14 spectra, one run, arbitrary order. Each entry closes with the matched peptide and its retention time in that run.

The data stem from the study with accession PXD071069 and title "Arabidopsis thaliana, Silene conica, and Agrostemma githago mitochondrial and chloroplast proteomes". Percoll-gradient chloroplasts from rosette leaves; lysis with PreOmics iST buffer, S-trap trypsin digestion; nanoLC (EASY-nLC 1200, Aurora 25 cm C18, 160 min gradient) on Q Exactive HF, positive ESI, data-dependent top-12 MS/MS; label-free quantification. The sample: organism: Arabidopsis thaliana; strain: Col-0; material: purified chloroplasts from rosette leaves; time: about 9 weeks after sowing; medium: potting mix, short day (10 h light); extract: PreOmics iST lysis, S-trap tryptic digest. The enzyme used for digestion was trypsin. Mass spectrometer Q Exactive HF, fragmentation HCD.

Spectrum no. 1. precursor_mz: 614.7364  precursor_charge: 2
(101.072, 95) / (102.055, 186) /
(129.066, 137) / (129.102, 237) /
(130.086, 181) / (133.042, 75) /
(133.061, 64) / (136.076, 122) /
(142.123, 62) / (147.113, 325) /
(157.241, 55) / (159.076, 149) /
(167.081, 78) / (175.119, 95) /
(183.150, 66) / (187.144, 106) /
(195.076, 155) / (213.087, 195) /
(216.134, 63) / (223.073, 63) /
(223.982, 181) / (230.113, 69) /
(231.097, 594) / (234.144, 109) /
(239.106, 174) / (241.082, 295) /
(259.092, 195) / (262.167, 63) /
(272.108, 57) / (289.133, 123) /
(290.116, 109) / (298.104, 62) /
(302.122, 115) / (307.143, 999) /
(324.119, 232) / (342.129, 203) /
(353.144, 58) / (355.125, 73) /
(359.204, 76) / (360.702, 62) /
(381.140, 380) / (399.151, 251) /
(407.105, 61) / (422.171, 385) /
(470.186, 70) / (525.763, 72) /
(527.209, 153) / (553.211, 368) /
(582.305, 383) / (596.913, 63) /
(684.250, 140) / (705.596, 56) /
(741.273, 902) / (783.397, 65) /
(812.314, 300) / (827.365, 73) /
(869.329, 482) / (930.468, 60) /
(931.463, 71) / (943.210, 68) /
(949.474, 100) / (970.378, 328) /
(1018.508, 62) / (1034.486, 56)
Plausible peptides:
#1 EETGAGMMDC(cam)K | secure
Assignments: 307.143 (y_2), 741.273 (y_6), 231.097 (a_2), 869.329 (y_8), 422.171 (y_3), 553.211 (y_4), 970.378 (y_9), 147.113 (y_1), 812.314 (y_7), 241.082 (b_2-H2O), 399.151 (b_4-H2O), 129.102 (y_1-H2O), 342.129 (b_3-H2O), 259.092 (b_2), 102.055 (a_1), 130.086 (y_1-NH3), 527.209 (b_6-H2O), 159.076 (int TG), 684.250 (y_5), 129.066 (int GA), 289.133 (y_2-H2O), 290.116 (y_2-NH3), 101.072 (int GA-CO), 133.042 (imm C(cam)), 470.186 (b_5-H2O), 230.113 (int TGA), 407.105 (int MDC(cam))
Retention time: 19.6 min

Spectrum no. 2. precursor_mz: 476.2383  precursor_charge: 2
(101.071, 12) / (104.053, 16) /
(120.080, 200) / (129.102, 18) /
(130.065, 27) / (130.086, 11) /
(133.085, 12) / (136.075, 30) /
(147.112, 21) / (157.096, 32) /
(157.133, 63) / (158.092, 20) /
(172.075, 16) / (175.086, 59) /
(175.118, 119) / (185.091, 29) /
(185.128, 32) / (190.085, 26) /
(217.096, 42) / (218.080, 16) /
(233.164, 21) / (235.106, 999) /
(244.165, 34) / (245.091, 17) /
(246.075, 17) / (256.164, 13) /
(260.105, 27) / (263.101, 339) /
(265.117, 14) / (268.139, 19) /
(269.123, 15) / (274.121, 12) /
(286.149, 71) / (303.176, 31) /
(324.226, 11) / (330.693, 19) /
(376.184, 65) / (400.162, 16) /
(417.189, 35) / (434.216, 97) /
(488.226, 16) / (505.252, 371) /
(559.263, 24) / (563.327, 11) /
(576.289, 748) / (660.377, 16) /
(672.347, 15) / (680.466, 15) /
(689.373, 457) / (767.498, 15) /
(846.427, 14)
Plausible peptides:
#1 DFLAAMQR | secure
Assignments: 235.106 (a_2), 576.289 (y_5), 689.373 (y_6), 505.252 (y_4), 263.101 (b_2), 120.080 (imm F), 175.118 (y_1), 434.216 (y_3), 286.149 (y_2-NH3), 376.184 (b_3), 157.133 (int LA-CO), 417.189 (y_3-NH3), 185.128 (int LA), 303.176 (y_2), 260.105 (int MQ), 559.263 (y_5-NH3), 158.092 (y_1-NH3), 245.091 (b_2-H2O), 104.053 (imm M), 488.226 (y_4-NH3), 672.347 (y_6-NH3), 256.164 (int LAA), 101.071 (imm Q), 274.121 (int AAM)
Retention time: 72.2 min

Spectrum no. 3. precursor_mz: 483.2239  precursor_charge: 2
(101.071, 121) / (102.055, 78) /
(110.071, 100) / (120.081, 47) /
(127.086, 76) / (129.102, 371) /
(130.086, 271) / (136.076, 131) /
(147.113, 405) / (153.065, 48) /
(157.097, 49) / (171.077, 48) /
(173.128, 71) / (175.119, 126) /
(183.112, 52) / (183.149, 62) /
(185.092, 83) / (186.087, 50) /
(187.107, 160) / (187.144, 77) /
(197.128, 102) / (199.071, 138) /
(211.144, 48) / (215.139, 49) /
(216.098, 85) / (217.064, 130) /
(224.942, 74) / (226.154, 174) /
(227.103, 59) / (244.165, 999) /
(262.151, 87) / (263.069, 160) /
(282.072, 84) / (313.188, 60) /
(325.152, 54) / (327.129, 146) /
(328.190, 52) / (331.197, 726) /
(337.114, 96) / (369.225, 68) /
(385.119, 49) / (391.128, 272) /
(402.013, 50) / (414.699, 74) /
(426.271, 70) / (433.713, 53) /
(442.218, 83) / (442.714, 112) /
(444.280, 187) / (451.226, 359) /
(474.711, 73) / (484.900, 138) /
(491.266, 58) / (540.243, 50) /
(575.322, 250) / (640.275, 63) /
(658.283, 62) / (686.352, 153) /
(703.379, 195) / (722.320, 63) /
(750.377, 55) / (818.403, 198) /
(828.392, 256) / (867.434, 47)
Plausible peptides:
#1 M(ox)DQMLSPK | secure
Assignments: 244.165 (y_2), 331.197 (y_3), 147.113 (y_1), 129.102 (y_1-H2O), 451.226 (prec-CH4SO++), 391.128 (b_3), 130.086 (y_1-NH3), 575.322 (y_5), 818.403 (y_7), 703.379 (y_6), 444.280 (y_4), 226.154 (y_2-H2O), 263.069 (b_2), 686.352 (y_6-NH3), 327.129 (b_3-CH4SO), 199.071 (b_2-CH4SO), 101.071 (imm Q), 185.092 (int SP), 474.711 (prec-NH3++), 426.271 (y_4-H2O), 658.283 (b_6-CH4SO), 313.188 (y_3-H2O), 157.097 (int SP-CO)
Retention time: 20.5 min

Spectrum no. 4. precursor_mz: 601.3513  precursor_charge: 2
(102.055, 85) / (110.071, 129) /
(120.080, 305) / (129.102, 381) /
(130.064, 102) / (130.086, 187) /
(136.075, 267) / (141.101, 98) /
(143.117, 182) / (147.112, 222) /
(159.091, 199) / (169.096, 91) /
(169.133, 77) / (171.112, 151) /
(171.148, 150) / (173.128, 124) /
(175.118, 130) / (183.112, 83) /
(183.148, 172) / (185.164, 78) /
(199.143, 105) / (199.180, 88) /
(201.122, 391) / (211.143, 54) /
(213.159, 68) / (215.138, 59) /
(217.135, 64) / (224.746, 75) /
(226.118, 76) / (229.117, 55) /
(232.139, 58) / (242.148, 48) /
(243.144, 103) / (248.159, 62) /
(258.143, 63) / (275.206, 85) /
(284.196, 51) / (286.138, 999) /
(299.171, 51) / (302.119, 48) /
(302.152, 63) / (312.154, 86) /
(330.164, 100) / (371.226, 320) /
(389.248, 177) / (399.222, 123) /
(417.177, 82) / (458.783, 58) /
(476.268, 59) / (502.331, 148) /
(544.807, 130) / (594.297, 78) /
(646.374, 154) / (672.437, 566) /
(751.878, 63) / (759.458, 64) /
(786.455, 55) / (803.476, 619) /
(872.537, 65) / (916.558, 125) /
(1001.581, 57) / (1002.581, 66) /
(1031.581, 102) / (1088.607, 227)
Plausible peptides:
#1 LGDIMGLLNKK | secure
Assignments: 286.138 (b_3), 803.476 (y_7), 672.437 (y_6), 201.122 (int DI-CO), 129.102 (y_1-H2O), 371.226 (a_4), 1088.607 (y_10), 147.112 (y_1), 130.086 (y_1-NH3), 143.117 (a_2), 389.248 (y_3), 171.112 (b_2), 502.331 (y_4), 544.807 (y_10++), 916.558 (y_8), 399.222 (b_4), 243.144 (int NK), 1031.581 (y_9), 275.206 (y_2), 417.177 (int GDIM), 258.143 (a_3), 302.152 (int IMG), 458.783 (y_8++), 786.455 (y_7-NH3), 229.117 (int DI), 284.196 (int GLL)
Retention time: 103.9 min

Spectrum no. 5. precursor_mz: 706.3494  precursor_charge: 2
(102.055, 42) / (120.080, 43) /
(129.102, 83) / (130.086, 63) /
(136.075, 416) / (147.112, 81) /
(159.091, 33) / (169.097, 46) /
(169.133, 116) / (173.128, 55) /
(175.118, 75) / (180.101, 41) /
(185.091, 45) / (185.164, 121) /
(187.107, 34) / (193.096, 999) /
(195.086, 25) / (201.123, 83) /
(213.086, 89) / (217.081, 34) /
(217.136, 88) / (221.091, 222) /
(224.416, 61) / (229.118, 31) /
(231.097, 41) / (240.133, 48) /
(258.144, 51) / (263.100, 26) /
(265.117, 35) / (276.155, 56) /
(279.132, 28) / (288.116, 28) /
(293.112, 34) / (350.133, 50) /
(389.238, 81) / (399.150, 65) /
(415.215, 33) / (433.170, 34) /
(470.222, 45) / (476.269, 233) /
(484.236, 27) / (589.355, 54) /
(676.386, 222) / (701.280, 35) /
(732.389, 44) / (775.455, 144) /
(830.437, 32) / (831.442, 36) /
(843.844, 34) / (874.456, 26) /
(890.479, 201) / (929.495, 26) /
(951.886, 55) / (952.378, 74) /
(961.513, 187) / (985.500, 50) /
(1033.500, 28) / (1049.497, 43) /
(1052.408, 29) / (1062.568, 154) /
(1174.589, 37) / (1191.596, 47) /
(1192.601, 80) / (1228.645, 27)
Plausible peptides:
#1 GYETADVSISLEK | secure
Assignments: 193.096 (a_2), 136.075 (imm Y), 476.269 (y_4), 221.091 (b_2), 676.386 (y_6), 890.479 (y_8), 961.513 (y_9), 1062.568 (y_10), 775.455 (y_7), 213.086 (int ET-H2O), 201.123 (int SI), 129.102 (y_1-H2O), 389.238 (y_3), 147.112 (y_1), 130.086 (y_1-NH3), 276.155 (y_2), 173.128 (int SI-CO), 589.355 (y_5), 258.144 (y_2-H2O), 350.133 (b_3), 1191.596 (y_11), 169.097 (int VS-H2O), 102.055 (imm E), 231.097 (int ET), 1174.589 (y_11-NH3), 265.117 (int YE-CO), 293.112 (int YE), 433.170 (b_4-H2O), 187.107 (int VS), 415.215 (int DVSI), 288.116 (int TAD)
Retention time: 72.2 min

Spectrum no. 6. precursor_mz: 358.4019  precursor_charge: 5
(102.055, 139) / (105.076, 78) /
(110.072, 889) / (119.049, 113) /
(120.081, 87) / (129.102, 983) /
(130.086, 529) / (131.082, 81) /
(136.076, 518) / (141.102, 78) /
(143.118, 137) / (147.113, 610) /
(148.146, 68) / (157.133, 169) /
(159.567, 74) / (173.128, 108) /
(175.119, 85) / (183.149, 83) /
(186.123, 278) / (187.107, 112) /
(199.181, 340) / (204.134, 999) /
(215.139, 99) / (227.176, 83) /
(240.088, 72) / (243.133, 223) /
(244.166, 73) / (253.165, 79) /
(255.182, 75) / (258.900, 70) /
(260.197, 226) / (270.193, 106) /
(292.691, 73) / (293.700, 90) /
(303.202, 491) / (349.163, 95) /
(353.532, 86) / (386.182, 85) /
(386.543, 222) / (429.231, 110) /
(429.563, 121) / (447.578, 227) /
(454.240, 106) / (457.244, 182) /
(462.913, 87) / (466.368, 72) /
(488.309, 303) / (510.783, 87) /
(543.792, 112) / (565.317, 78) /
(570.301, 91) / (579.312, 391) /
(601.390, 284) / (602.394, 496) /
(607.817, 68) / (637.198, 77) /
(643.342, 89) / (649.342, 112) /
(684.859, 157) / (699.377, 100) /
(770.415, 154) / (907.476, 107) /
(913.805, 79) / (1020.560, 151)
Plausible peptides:
#1 ALRLSGGDHIHAGTVVGK | secure
Assignments: 204.134 (y_2), 129.102 (y_1-H2O), 110.072 (imm H), 147.113 (y_1), 130.086 (y_1-NH3), 303.202 (y_3), 579.312 (b_11++), 186.123 (y_2-H2O), 386.543 (b_11+++), 157.133 (a_2), 684.859 (b_14-H2O++), 770.415 (b_8), 1020.560 (b_10), 429.563 (b_13+++ isotope), 187.107 (y_2-NH3), 429.231 (b_13+++), 907.476 (b_9), 454.240 (b_9++), 270.193 (int LR), 570.301 (b_11-H2O++), 643.342 (b_13++), 510.783 (b_10++), 462.913 (b_14+++)
Retention time: 55.3 min

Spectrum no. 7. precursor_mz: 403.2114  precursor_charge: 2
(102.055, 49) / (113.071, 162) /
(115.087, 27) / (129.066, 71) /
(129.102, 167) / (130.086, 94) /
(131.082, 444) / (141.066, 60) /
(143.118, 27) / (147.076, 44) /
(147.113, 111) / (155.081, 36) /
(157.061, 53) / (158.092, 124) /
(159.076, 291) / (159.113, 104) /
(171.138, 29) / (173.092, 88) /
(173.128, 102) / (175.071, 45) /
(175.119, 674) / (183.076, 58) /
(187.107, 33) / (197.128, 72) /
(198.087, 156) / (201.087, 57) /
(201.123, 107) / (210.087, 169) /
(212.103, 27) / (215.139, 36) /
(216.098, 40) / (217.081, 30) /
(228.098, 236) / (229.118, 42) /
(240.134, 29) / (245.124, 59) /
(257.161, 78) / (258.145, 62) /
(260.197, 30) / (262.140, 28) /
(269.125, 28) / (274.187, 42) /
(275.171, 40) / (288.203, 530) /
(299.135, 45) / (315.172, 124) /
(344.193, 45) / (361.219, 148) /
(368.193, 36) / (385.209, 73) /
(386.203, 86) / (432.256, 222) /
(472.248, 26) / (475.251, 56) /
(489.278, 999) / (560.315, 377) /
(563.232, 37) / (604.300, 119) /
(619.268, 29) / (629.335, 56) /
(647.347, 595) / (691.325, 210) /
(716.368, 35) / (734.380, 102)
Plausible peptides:
#1 ASSAGASVR | secure
Assignments: 489.278 (y_5), 175.119 (y_1), 647.347 (y_7), 131.082 (a_2), 560.315 (y_6), 159.076 (b_2), 228.098 (b_3-H2O), 432.256 (y_4), 198.087 (int SAG-H2O), 361.219 (y_3), 158.092 (y_1-NH3), 315.172 (y_7-H2O++), 159.113 (int SV-CO), 734.380 (y_8), 257.161 (y_2-NH3), 129.066 (int AG), 258.145 (int ASV), 141.066 (b_2-H2O), 629.335 (y_7-H2O), 157.061 (int SS-H2O), 344.193 (y_3-NH3), 299.135 (b_4-H2O), 175.071 (int SS), 147.076 (int SS-CO), 274.187 (y_2), 216.098 (int SAG), 716.368 (y_8-H2O), 187.107 (int SV), 240.134 (int ASV-H2O), 472.248 (y_5-NH3)
Retention time: 4.2 min

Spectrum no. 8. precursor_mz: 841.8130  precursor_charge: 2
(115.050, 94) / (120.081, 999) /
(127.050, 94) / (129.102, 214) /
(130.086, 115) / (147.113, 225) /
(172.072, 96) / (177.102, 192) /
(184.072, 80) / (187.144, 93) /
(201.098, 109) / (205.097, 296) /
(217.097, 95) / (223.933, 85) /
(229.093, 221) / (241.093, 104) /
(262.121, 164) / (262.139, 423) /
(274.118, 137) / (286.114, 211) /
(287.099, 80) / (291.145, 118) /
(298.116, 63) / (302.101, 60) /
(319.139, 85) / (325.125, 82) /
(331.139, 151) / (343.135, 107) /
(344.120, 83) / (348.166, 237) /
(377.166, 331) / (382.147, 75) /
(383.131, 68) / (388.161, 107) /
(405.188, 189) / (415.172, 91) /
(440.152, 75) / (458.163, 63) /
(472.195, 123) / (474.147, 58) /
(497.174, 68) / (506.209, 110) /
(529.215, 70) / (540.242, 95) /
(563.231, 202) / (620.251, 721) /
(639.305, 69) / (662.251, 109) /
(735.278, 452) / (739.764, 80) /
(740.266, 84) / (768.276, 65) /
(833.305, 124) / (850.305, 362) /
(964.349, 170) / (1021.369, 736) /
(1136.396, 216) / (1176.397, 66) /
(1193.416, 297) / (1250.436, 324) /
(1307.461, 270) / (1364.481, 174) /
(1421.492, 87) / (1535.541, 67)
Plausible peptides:
#1 FGGGGGGGDGNDDGGEDDK | secure
Assignments: 120.081 (imm F), 1021.369 (y_10), 620.251 (y_6), 735.278 (y_7), 262.139 (y_2), 850.305 (y_8), 377.166 (y_3), 1250.436 (y_13), 1193.416 (y_12), 205.097 (b_2), 1307.461 (y_14), 147.113 (y_1), 229.093 (int GGGG), 1136.396 (y_11), 129.102 (y_1-H2O), 563.231 (y_5), 177.102 (a_2), 1364.481 (y_15), 964.349 (y_9), 262.121 (b_3), 472.195 (b_7-H2O), 291.145 (a_4), 130.086 (y_1-NH3), 506.209 (y_4), 662.251 (b_9), 172.072 (int GN), 115.050 (int GG), 415.172 (b_6-H2O), 1421.492 (b_17), 319.139 (b_4), 740.266 (y_17++ isotope), 344.120 (int GDGN), 287.099 (int DGN), 739.764 (y_17++), 529.215 (b_8-H2O), 1535.541 (y_18), 1176.397 (y_12-NH3), 768.276 (y_18++)
Retention time: 8.4 min

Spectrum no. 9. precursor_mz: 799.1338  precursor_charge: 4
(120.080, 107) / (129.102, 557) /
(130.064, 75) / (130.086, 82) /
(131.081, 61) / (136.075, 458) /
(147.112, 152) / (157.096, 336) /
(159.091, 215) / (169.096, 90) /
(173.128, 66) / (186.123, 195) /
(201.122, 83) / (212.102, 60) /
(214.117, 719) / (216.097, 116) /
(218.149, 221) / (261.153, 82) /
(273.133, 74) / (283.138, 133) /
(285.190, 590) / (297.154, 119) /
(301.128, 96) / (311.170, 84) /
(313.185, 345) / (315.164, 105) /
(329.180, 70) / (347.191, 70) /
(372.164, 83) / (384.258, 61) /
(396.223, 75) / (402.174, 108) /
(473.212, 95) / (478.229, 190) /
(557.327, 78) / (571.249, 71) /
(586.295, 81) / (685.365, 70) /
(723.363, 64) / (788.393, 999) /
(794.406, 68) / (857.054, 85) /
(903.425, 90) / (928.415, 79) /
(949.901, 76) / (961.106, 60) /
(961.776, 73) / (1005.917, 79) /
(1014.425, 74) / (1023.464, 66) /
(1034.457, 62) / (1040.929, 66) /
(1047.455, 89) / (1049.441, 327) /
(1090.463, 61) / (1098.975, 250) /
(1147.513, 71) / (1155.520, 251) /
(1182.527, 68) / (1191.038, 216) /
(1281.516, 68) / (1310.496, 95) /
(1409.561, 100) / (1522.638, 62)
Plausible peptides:
#1 VGGVVTNWALVAQNHHTQSC(cam)MDPNVMEAK | secure
Assignments: 788.393 (y_7), 214.117 (b_3), 285.190 (a_4), 129.102 (a_2), 313.185 (b_4), 157.096 (b_2), 1049.441 (y_18++), 1155.520 (y_20++), 1098.975 (y_19++), 218.149 (y_2), 1191.038 (y_21++), 159.091 (imm W), 186.123 (a_3), 478.229 (y_4), 147.112 (y_1), 297.154 (int VTN-H2O), 216.097 (int TN), 402.174 (int TNW), 315.164 (int VTN), 301.128 (int NW), 473.212 (int TNWA), 903.425 (y_8), 311.170 (int PNV), 372.164 (int NWA), 201.122 (y_2-NH3), 130.086 (y_1-NH3), 949.901 (y_16++), 273.133 (int NW-CO), 571.249 (int PNVME), 347.191 (y_3), 329.180 (y_3-H2O), 1182.527 (y_21-NH3++), 1281.516 (y_11), 1040.929 (y_18-NH3++), 1034.457 (y_9), 1090.463 (y_19-NH3++), 212.102 (int PN), 961.106 (y_25+++)
Retention time: 109.8 min

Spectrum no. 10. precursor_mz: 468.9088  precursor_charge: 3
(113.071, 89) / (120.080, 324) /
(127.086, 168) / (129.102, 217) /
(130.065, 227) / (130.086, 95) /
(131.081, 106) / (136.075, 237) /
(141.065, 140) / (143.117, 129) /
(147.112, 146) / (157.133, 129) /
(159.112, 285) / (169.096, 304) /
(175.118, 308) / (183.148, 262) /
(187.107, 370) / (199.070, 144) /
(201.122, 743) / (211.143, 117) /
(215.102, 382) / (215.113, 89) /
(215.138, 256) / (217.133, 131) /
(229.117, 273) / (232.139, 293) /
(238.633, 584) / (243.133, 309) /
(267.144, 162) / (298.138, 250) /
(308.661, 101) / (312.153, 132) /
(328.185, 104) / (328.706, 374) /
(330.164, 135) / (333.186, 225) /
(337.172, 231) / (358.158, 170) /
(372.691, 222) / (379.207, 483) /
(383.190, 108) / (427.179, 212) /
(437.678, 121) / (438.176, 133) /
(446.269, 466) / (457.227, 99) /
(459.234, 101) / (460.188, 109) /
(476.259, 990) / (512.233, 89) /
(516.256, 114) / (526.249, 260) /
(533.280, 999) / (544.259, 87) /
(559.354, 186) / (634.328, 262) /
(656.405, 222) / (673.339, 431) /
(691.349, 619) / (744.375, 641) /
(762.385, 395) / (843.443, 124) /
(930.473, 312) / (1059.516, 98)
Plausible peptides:
#1 VDIESVAGTGPFGR | secure
Assignments: 533.280 (y_5), 476.259 (y_4), 201.122 (int DI-CO), 744.375 (y_8-H2O), 691.349 (y_7), 238.633 (y_4++), 379.207 (y_3), 673.339 (y_7-H2O), 762.385 (y_8), 215.102 (b_2), 187.107 (a_2), 120.080 (imm F), 930.473 (y_10-H2O), 243.133 (int IE), 175.118 (y_1), 232.139 (y_2), 229.117 (int DI), 634.328 (y_6), 526.249 (b_5-H2O), 215.138 (int IE-CO), 337.172 (y_7-H2O++), 372.691 (y_8-H2O++), 358.158 (int DIE), 267.144 (y_5++), 330.164 (int IES), 312.153 (int IES-H2O), 843.443 (y_9-H2O), 516.256 (y_5-NH3), 328.185 (b_3), 459.234 (y_4-NH3), 308.661 (y_6-H2O++), 457.227 (b_4), 1059.516 (y_11-H2O), 215.113 (y_2-NH3), 544.259 (b_5)
Retention time: 91.4 min

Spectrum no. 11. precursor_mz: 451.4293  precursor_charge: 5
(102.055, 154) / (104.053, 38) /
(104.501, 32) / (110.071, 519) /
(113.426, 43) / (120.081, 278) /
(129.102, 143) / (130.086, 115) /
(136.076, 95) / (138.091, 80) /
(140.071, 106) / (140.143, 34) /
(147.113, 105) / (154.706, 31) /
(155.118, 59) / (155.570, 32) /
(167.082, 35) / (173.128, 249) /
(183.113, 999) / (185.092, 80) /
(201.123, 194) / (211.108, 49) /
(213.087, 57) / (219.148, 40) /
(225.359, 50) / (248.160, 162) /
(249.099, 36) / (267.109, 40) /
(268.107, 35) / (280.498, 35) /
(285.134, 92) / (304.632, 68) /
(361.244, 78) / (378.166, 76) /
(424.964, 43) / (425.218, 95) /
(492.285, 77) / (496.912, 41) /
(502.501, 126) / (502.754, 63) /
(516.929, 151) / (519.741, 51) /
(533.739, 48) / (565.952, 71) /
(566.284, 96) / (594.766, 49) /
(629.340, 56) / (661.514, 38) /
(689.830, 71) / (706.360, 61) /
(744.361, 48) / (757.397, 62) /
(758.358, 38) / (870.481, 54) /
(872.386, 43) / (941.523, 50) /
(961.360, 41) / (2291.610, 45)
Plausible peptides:
#1 EVETVFHEFGHALQHMLTK | secure
Assignments: 110.071 (imm H), 120.081 (imm F), 201.123 (a_2), 248.160 (y_2), 102.055 (a_1), 516.929 (y_13+++), 129.102 (y_1-H2O), 130.086 (y_1-NH3), 147.113 (y_1), 566.284 (y_14+++ isotope), 361.244 (y_3), 492.285 (y_4), 565.952 (y_14+++), 757.397 (y_6), 706.360 (y_12++), 629.340 (y_5), 870.481 (y_7), 941.523 (y_8), 211.108 (b_2-H2O), 104.053 (imm M)
Retention time: 130.6 min

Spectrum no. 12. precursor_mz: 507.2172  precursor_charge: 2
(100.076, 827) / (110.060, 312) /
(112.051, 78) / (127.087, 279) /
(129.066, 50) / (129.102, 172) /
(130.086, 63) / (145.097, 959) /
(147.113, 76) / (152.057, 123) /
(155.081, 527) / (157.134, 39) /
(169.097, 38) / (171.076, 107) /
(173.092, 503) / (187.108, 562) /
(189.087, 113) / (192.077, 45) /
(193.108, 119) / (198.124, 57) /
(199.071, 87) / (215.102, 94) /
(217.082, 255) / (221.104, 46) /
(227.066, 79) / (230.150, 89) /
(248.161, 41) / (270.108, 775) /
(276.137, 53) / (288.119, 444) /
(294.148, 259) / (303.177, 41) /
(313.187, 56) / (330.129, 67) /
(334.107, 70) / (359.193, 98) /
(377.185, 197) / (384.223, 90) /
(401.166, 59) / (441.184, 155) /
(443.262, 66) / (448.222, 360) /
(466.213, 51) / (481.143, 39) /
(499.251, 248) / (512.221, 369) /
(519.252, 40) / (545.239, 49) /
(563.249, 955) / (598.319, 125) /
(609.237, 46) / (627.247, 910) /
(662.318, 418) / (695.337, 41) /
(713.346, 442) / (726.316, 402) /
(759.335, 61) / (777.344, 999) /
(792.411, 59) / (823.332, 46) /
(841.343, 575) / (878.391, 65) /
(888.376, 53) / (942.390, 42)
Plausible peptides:
#1 ATDVDAM(ox)M(ox)K | secure
Assignments: 777.344 (y_7-CH4SO), 145.097 (a_2), 563.249 (y_5-CH4SO), 627.247 (y_5), 270.108 (b_3-H2O), 841.343 (y_7), 187.108 (int DV-CO), 155.081 (b_2-H2O), 173.092 (b_2), 288.119 (b_3), 662.318 (y_6-CH4SO), 726.316 (y_6), 512.221 (y_4), 448.222 (y_4-CH4SO), 294.148 (y_2), 217.082 (int TD), 377.185 (y_3-CH4SO), 129.102 (y_1-H2O), 441.184 (y_3), 189.087 (int TD-CO), 215.102 (int DV), 230.150 (y_2-CH4SO), 199.071 (int TD-H2O), 147.113 (y_1), 334.107 (int DAM(ox)), 330.129 (int DVD), 878.391 (y_8-CH4SO), 130.086 (y_1-NH3), 401.166 (int DVDA), 276.137 (y_2-H2O), 609.237 (y_5-H2O), 823.332 (y_7-H2O), 942.390 (y_8), 481.143 (int DAM(ox)M(ox))
Retention time: 7.7 min

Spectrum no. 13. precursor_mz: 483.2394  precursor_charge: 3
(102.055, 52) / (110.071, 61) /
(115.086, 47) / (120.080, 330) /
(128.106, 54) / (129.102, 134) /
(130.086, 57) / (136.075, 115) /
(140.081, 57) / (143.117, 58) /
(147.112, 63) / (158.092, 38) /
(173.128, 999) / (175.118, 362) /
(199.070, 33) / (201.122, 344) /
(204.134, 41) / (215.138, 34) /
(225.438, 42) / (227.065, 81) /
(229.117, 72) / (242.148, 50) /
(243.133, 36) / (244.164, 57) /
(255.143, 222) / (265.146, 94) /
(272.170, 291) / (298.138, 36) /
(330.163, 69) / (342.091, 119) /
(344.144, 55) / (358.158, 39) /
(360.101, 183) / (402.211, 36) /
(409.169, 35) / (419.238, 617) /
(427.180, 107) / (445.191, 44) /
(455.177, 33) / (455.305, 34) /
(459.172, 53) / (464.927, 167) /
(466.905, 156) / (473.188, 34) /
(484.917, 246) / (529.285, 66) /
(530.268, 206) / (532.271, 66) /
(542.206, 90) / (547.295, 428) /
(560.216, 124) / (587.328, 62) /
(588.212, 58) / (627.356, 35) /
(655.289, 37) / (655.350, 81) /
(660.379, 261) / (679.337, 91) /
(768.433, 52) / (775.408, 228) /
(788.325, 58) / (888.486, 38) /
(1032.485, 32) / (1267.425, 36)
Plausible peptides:
#1 SIEDDLDLQFPR | secure
Assignments: 173.128 (a_2), 419.238 (y_3), 547.295 (y_4), 175.118 (y_1), 201.122 (b_2), 120.080 (imm F), 272.170 (y_2), 660.379 (y_5), 775.408 (y_6), 255.143 (y_2-NH3), 530.268 (y_4-NH3), 360.101 (int EDD), 560.216 (b_5), 342.091 (int EDD-H2O), 427.180 (b_4-H2O), 542.206 (b_5-H2O), 229.117 (int DL), 330.163 (b_3), 529.285 (y_4-H2O), 788.325 (b_7), 344.144 (int DDL), 459.172 (int DDLD), 102.055 (imm E), 242.148 (int LQ), 445.191 (b_4), 358.158 (int IED), 888.486 (y_7), 158.092 (y_1-NH3), 655.289 (b_6-H2O), 402.211 (y_3-NH3), 243.133 (int IE), 473.188 (int IEDD), 215.138 (int IE-CO)
Retention time: 111.9 min

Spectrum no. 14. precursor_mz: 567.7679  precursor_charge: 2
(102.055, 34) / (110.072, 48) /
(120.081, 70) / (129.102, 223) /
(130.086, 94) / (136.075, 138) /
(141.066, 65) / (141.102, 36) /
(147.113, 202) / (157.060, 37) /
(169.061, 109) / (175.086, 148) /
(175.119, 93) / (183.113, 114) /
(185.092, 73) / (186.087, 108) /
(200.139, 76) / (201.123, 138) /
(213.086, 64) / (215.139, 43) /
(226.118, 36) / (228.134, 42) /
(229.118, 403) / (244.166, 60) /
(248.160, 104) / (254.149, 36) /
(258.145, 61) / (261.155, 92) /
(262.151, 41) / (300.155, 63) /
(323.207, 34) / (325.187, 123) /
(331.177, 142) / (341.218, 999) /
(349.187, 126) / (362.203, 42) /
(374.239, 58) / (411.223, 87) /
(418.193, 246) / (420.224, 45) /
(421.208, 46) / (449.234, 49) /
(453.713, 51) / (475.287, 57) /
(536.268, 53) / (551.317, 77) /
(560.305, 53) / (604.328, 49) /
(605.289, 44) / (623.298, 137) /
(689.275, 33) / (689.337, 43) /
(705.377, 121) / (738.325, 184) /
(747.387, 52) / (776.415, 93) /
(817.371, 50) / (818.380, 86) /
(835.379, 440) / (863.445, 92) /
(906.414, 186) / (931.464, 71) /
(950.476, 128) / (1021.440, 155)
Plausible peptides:
#1 IDAPDSSSSQK | secure
Assignments: 835.379 (y_8), 229.118 (b_2), 418.193 (y_8++), 129.102 (y_1-H2O), 147.113 (y_1), 906.414 (y_9), 738.325 (y_7), 1021.440 (y_10), 201.123 (a_2), 623.298 (y_6), 130.086 (y_1-NH3), 300.155 (b_3), 258.145 (y_2-NH3), 536.268 (y_5), 453.713 (y_9++), 817.371 (y_8-H2O), 449.234 (y_4), 605.289 (y_6-H2O), 362.203 (y_3)
Retention time: 9.0 min